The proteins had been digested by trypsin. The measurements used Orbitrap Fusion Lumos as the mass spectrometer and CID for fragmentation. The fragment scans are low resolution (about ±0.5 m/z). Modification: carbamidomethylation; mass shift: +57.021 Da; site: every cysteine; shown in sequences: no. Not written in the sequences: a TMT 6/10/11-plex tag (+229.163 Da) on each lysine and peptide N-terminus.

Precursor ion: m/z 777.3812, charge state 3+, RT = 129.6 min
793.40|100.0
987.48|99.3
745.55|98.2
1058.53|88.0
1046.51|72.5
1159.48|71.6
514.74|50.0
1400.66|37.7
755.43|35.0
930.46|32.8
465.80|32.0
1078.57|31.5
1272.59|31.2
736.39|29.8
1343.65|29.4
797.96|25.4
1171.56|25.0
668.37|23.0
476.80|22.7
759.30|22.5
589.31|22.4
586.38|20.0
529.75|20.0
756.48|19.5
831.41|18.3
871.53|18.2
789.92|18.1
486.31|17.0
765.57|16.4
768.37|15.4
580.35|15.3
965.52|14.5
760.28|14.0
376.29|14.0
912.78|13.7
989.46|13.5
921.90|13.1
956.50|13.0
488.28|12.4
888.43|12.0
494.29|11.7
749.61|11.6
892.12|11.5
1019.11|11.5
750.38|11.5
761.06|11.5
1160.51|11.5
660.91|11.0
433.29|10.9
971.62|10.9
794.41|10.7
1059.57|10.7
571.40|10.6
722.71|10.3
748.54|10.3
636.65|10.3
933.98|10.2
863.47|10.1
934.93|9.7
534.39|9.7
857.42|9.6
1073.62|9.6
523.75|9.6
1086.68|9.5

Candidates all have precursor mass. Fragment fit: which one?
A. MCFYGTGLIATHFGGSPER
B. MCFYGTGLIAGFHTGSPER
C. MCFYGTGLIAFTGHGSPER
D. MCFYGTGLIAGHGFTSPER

MCFYGTGLIAGHGFTSPER, labeled D. A count of matched b and y ions gives 20 for A, 22 for B, 19 for C and 27 for D.

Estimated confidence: near certain
Fragment ions: 465.80 = y8^2, 488.28 = y4, 494.29 = y9^2, 529.75 = y10^2, 586.38 = y11^2, 589.31 = y5, 668.37 = b3, 736.39 = y6, 793.40 = y7, 794.41 = y7 13C, 797.96 = b13^2, 831.41 = b4, 871.53 = b14^2, 888.43 = b5, 921.90 = b15^2, 930.46 = y8, 956.50 = b16-H2O^2, 965.52 = b16^2, 987.48 = y9, 989.46 = b6, 1046.51 = b7, 1058.53 = y10, 1059.57 = y10 13C, 1078.57 = b18^2, 1159.48 = b8, 1160.51 = b8 13C, 1171.56 = y11, 1272.59 = b9, 1343.65 = b10, 1400.66 = b11